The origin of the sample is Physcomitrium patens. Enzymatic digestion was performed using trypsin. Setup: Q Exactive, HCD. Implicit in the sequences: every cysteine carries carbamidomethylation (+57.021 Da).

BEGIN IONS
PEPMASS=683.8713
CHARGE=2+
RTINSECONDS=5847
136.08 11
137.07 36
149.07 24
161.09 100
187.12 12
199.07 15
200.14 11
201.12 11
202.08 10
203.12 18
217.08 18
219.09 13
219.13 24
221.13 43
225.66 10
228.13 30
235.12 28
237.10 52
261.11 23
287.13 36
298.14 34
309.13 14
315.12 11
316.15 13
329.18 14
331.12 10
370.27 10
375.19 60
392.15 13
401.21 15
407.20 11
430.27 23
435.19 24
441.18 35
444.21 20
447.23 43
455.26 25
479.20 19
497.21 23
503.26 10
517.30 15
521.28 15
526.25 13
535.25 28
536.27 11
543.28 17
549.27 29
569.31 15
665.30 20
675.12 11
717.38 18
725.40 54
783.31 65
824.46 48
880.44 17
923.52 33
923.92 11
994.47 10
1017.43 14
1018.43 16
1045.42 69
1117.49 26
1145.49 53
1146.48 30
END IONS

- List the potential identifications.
  DTVQVVGVNPNPK
Estimated probability: 99%

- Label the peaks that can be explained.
  199.07  b2-H2O
217.08  b2
298.14  b3-H2O
316.15  b3
444.21  b4
455.26  y4
526.25  b5-NH3
543.28  b5
569.31  y5
725.40  y7
824.46  y8
923.52  y9

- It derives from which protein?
  Methyltransferase type 11 domain-containing protein (LOC112291881, A0A7I4AQR4), residues 186 to 198.

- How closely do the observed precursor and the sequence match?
  Calc. m/z 683.8699, error +2.1 ppm.

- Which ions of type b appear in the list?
  b2, b3, b4 and b5.